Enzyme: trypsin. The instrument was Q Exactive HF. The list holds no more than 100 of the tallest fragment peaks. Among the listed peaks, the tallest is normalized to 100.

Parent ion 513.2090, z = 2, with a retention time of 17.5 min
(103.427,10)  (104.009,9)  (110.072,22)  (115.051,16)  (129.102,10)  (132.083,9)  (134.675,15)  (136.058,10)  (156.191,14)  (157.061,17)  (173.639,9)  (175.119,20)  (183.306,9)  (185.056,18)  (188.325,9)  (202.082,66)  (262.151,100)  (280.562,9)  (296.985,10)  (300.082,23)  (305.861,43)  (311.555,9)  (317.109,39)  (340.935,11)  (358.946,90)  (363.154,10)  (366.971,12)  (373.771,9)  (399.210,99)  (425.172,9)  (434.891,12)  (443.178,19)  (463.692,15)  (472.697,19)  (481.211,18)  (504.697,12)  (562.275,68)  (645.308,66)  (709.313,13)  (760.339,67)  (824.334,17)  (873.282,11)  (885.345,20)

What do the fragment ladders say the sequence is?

Precursor (2+) at m/z 513.2090: neutral mass 1024.403 Da.

y series, C-terminal end first, starting from the mass of water plus a proton (19.018):
y1 175.119: +156.101 = R
y2 262.151: +87.032 = S
y3 399.210: +137.059 = H
y4 562.275: +163.065 = Y
y5 709.313: +147.038 = M(+15.99)
y6 824.334: +115.021 = D
Gap from the last y ion to MH+: 201.08 = a gap, perhaps N + S

Here is the b series, read from the N-terminus and starting from a proton (1.007):
b2 202.082: +201.075 = a gap, perhaps N + S
b3 317.109: +115.027 = D

Putting the steps together: [201.075]DM[Oxidation]YHSR. This is not a full sequence.

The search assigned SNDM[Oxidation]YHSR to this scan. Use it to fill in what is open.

201.075: SN, 201.075 by calculation
Total: 1024.403 Da calculated, 1024.403 Da from the precursor.

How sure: 99%
What each peak is: 175.12 [y(1)], 262.15 [y(2)], 399.21 [y(3)], 562.28 [y(4)], 709.31 [y(5)], 824.33 [y(6)], 202.08 [b(2)], 317.11 [b(3)], 645.31 [y(5)-CH4SO], 760.34 [y(6)-CH4SO], 185.06 [b(2)-NH3], 300.08 [b(3)-NH3], 481.21 [parent-CH4SO++], 504.70 [parent-NH3++], 110.07 [imm H]